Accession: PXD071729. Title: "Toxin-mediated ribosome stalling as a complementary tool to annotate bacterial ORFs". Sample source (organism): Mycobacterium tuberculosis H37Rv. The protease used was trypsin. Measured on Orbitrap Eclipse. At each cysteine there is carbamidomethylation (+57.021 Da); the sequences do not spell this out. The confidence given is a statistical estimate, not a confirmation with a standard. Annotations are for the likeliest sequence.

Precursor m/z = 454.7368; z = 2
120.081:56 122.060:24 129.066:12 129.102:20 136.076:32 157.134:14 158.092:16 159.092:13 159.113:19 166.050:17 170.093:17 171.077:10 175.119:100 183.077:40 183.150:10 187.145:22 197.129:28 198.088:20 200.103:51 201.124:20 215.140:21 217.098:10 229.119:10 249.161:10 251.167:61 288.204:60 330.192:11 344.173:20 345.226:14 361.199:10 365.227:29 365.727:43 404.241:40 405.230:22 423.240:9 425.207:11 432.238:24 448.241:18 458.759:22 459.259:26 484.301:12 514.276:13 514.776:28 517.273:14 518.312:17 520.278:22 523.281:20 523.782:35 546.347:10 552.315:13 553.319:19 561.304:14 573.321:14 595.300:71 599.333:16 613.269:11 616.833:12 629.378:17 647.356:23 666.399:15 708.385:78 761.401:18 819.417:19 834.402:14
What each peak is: 175.119 y1; 120.081 F immonium; 647.356 y5; 405.230 y3; 761.401 y6; 518.312 y4; 158.092 y1-NH3
Peptide: FNELVMR 99%
Precursor mass error: +0.5 ppm
Share of listed intensity explained: 16%
Order taken from the database: V5-M6